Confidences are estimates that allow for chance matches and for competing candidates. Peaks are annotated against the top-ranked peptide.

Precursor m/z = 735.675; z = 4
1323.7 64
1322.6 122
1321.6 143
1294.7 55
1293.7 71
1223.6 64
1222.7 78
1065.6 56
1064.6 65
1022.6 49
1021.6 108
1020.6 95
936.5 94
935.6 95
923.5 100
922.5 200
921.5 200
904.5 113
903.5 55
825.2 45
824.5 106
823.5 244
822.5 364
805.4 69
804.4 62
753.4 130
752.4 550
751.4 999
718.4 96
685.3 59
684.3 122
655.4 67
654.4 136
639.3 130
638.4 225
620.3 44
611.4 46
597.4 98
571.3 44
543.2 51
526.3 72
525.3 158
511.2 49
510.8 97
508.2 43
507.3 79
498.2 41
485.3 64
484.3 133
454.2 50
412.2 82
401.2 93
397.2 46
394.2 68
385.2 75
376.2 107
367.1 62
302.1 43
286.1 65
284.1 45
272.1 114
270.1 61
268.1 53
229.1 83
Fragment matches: y(2) 272.1; y(3) 385.2; y(4) 484.3; y(5) 597.4; y(6) 654.4; y(7) 751.4; y(7)^2 376.2; y(9) 935.6; y(10) 1064.6; y(12) 1222.7; y(13) 1293.7; b(5) 525.3; b(6) 638.4; b(9) 921.5; b(10) 1020.6; b(10)^2 510.8; b(13) 1321.6; b(5)-18 507.3; b(6)-18 620.3; b(9)-18 903.5; b(9)-17 904.5; y(8)^2 or b(8)^2 412.2; y(8) or b(8) 822.5; b(5) 13C 526.3; y(6) 13C 655.4; y(7) 13C 752.4; y(12) 13C 1223.6; y(13) 13C 1294.7; b(13) 13C 1322.6
Putative peptide: IPVNTLPSVVEGDLLVAGTEIAPGIVIPR
Estimated confidence: secure, 99%
Other candidates: nothing close
Modified residues: none; Formula: C134H227N33O40; Explained intensity: 62%; Cleavages seen: 15 of 28; Source protein: DNA-directed RNA polymerase subunit beta' (rpoC2, Q110H3); Organism: Trichodesmium erythraeum; Observed mass: 2938.671 Da; Order not fixed by the main ion series: I1-T5, P7-V9, E11-D13, L14-V16, G18-T19, I21-A22, P28-R29

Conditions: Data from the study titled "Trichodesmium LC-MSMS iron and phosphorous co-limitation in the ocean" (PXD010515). Sample source (organism): Trichodesmium erythraeum IMS101. Proteins were proteolysed with trypsin. The data come from Orbitrap Fusion. Fragment tolerance: 0.5 m/z.